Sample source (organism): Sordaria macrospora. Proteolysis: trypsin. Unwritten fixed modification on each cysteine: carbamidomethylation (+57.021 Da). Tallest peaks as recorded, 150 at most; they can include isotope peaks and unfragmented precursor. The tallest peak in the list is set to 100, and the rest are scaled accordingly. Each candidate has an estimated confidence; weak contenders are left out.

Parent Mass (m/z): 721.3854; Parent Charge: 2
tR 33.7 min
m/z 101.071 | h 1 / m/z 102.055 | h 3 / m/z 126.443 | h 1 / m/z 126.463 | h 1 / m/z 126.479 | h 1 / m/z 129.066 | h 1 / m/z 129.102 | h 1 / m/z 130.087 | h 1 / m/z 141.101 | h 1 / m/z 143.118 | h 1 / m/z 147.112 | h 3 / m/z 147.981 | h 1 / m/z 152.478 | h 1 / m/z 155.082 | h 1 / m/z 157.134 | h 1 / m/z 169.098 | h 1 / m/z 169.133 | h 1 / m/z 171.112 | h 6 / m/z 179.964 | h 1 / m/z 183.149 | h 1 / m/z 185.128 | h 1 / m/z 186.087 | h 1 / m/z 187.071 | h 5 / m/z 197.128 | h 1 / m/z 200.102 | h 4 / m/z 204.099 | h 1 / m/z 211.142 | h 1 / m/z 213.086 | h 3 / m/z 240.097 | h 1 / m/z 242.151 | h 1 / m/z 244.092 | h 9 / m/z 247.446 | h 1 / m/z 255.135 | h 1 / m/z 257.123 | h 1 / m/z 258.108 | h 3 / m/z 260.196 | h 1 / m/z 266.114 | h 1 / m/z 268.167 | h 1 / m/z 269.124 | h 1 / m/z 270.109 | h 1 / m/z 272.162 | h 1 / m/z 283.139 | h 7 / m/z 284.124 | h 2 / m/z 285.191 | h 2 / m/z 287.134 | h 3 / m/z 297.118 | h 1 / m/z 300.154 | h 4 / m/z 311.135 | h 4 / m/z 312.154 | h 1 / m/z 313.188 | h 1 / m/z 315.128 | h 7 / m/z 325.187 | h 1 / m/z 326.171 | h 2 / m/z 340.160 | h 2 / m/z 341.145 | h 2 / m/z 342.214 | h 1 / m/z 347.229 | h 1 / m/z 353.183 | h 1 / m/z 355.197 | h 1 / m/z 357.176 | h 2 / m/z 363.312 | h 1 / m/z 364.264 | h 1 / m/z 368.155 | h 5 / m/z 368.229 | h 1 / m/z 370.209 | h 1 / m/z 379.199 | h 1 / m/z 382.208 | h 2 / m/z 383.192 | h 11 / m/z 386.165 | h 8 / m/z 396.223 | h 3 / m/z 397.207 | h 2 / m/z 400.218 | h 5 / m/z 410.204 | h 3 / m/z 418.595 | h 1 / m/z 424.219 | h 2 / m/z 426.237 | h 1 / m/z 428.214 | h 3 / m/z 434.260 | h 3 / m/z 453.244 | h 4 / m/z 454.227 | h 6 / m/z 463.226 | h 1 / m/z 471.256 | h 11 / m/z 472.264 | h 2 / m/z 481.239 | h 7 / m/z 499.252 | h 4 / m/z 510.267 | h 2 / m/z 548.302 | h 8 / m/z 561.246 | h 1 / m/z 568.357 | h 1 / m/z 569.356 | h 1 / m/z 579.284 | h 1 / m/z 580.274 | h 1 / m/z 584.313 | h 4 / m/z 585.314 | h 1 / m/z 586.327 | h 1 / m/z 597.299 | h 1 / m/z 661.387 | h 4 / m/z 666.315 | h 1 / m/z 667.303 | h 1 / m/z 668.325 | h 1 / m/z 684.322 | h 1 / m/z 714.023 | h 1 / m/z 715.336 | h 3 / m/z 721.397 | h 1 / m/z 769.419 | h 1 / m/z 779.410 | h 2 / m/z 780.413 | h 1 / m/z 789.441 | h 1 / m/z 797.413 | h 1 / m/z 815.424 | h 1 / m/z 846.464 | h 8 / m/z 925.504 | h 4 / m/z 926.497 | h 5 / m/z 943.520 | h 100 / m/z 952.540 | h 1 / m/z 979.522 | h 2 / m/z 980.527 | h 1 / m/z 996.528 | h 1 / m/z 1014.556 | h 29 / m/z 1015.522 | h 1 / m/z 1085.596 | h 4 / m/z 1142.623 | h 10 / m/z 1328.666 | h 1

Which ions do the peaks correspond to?
147.112 y1
260.196 y2
347.229 y3
434.260 y4
548.302 y5
661.387 y6
789.441 y7
846.464 y8
943.520 y9
1014.556 y10
1085.596 y11
1142.623 y12
1328.666 y14
171.112 b2
300.154 b3
357.176 b4
428.214 b5
499.252 b6
129.102 y1-H2O
130.087 y1-NH3
925.504 y9-H2O
926.497 y9-NH3
410.204 b5-H2O
481.239 b6-H2O
143.118 a2
272.162 a3
400.218 a5
471.256 a6
129.066 internal-GA
141.101 internal-AP-CO
155.082 internal-PG
169.098 internal-AP
186.087 internal-GQ
187.071 internal-GE
200.102 internal-GAA
240.097 internal-EGA-H2O
242.151 internal-QI
244.092 internal-GEG
258.108 internal-EGA
283.139 internal-PGQ
315.128 internal-GEGA
396.223 internal-PGQI
510.267 internal-PGQIN
597.299 internal-PGQINS
101.071 immonium Q
102.055 immonium E

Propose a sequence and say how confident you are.
LGEGAAPGQINSSLK, 99%

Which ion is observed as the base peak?
m/z: 943.520 | Ion: y9 | Description: the last 9 residues (PGQINSSLK), charge 1+

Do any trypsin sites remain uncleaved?
Count: 0.